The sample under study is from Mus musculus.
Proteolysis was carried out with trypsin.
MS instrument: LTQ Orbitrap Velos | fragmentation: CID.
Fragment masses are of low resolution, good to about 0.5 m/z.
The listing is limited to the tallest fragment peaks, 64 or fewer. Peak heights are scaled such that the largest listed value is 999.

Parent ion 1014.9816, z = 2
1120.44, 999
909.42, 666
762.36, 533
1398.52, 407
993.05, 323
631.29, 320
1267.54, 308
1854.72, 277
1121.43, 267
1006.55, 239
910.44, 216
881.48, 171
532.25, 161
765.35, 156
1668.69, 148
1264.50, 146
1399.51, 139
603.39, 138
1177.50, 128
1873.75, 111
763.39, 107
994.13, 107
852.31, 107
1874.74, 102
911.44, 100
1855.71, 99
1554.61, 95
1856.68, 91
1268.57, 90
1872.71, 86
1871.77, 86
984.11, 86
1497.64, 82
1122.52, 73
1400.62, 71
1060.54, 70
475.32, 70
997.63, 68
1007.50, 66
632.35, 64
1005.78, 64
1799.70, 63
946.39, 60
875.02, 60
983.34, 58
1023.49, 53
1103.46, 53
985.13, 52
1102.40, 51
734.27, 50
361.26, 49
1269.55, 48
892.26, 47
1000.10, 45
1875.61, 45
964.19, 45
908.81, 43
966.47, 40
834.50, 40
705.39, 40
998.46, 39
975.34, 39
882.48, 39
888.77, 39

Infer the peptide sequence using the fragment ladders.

The neutral mass calculated from the precursor m/z 1014.9816 and charge 2+ is 2027.949 Da.

y ladder (C-terminus first), start = water + proton (19.018):
y(n) 765.35: +746.33 = a gap, not read here
y(n) 852.31: +86.96 = S
y(n) 966.47: +114.16 = N
y(n) 1023.49: +57.02 = G
y(n) 1120.44: +96.95 = P
y(n) 1267.54: +147.10 = F
y(n) 1398.52: +130.98 = M
y(n) 1497.64: +99.12 = V
y(n) 1554.61: +56.97 = G
y(n) 1668.69: +114.08 = N
Final y -> MH+: 360.27 = M with the terminal +229.16

The b ions, taken from the N-terminus, build up from a proton (1.007):
b1 361.26: +360.25 = M with the terminal +229.16
b2 475.32: +114.06 = N
b3 532.25: +56.93 = G
b4 631.29: +99.04 = V
b5 762.36: +131.07 = M
b6 909.42: +147.06 = F
b(n) 1177.50: +268.08 = a gap that could be H + M
b(n) 1264.50: +87.00 = S
b(n) 1854.72: +590.22 = a gap, not read here
Mass difference, last b ion to MH+ minus H2O: 156.23 = R

From these steps alone: (+229.16)-MNGVMFPGNS<590.22>R.

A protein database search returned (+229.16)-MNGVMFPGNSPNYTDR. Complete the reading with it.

The gap of 590.22 is PNYTD, calculated 590.234.
The peptide's calculated mass is 2027.940 Da.

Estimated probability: 99%
Annotated peaks: b1 = 361.26; b2 = 475.32; b3 = 532.25; a4 = 603.39; b4 = 631.29; b4 isotope = 632.35; a5 = 734.27; b5 = 762.36; b5 isotope = 763.39; y6 = 765.35; y7 = 852.31; a6 = 881.48; b6-NH3 = 892.26; b6 = 909.42; b6 isotope = 910.44; y8 = 966.47; y9 = 1023.49; y10-H2O = 1102.40; y10-NH3 = 1103.46; y10 = 1120.44; y10 isotope = 1121.43; b9 = 1177.50; b10 = 1264.50; y11 = 1267.54; y11 isotope = 1268.57; y12 = 1398.52; y12 isotope = 1399.51; y13 = 1497.64; y14 = 1554.61; y15 = 1668.69; b15 = 1854.72; b15 isotope = 1855.71